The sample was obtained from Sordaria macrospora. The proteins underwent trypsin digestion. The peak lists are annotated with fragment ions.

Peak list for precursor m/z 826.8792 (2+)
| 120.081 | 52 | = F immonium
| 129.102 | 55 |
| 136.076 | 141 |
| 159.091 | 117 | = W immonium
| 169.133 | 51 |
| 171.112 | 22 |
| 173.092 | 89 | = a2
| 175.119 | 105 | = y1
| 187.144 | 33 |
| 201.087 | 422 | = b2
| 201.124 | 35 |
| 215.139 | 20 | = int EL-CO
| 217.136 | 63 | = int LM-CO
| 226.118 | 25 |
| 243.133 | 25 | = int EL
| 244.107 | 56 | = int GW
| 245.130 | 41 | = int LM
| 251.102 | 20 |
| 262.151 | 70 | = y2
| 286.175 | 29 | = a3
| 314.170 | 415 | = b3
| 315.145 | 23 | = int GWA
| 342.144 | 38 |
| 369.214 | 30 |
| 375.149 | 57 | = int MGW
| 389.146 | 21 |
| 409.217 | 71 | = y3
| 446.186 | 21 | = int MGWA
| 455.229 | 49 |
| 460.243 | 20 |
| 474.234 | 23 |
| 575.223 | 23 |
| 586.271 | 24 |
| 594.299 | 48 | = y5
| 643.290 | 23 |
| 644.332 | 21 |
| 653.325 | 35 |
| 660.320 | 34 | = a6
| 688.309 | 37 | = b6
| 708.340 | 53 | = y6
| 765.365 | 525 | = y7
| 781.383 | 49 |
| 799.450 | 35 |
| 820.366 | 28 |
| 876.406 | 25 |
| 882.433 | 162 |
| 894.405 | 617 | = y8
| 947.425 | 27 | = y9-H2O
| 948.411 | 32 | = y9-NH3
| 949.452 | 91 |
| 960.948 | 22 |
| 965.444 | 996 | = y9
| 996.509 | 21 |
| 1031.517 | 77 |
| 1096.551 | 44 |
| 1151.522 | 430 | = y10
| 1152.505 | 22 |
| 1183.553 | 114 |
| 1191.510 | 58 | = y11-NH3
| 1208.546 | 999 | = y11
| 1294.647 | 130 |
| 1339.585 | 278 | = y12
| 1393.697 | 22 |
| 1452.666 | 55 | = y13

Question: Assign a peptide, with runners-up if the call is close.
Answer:
  AELMGWAEGNNAFSR [confident, 99%]

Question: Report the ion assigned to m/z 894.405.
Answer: m/z 894.405 is due to y8, that is, the last 8 residues (EGNNAFSR), charge 1+.

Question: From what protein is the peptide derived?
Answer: Importin N-terminal domain-containing protein (SMACR_04697, A0A8S8ZN91), residues 972 to 986.